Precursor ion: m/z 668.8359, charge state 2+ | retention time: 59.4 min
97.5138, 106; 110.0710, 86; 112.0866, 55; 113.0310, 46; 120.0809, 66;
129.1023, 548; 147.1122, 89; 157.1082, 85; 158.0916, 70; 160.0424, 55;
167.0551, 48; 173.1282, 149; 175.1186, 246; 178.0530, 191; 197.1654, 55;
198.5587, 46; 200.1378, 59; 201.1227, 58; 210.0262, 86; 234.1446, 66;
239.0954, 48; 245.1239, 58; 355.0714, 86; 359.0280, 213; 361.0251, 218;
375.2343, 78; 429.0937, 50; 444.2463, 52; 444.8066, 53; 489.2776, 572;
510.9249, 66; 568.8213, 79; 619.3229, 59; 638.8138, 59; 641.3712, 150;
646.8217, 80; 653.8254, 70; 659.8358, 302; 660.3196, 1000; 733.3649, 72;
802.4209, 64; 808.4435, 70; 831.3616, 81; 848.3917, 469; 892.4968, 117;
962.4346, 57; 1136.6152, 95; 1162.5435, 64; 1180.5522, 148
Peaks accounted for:
175.1186 y1+ +R
375.2343 y3+ +IS
489.2776 y4+ +N
1180.5522 y11+
733.3649 b7+
848.3917 b8+ +D
962.4346 b9+ +N
1162.5435 b11+ +IS
157.1082 y1-H2O+
158.0916 y1-NH3+
245.1239 y2-NH3+
831.3616 b8-NH3+
659.8358 p-H2O++
660.3196 p-NH3++
173.1282 IS-CO internal
201.1227 IS internal
112.0866 Imm-R-NH3
Putative peptide: RSSGMTLDNISR, 90%
PTMs: none
Theoretical neutral mass: 1335.6565 Da
Precursor mass error: +0.6 ppm
Share of listed intensity explained: 53%
Bonds covered: 5 of 11
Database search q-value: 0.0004
Peptide ends: one end was not made by the enzyme
Order not shown by the fragments: S2-L7, I10-S11

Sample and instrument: Species listed for the study: Homo sapiens and Mus musculus. The sample was digested using trypsin. The spectra were recorded on Q Exactive.